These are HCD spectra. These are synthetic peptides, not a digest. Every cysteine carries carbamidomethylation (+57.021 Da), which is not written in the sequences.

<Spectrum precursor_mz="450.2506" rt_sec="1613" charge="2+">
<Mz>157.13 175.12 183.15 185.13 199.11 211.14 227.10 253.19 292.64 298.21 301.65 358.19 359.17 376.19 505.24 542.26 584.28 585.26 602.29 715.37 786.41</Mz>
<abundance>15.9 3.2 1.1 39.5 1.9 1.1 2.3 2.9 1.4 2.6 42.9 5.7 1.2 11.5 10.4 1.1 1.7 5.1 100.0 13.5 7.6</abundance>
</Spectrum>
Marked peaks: a2 (157.13), y1 (175.12), int. LP-CO (183.15), b2 (185.13), int. PE-CO (199.11), int. LP (211.14), int. PE (227.10), y5-H2O 2+ (292.64), b3 (298.21), y5 2+ (301.65), y6 2+ (358.19), y3-NH3 (359.17), y3 (376.19), y4 (505.24), y5-H2O (584.28), y5-NH3 (585.26), y5 (602.29), y6 (715.37), y7 (786.41)
Top candidate: LALPESNR (very high, 99%)
Monoisotopic mass: 898.4872 Da; Precursor error: -0.6 ppm; Observed mass: 898.487 Da; Residues whose order the peaks leave open: S6-N7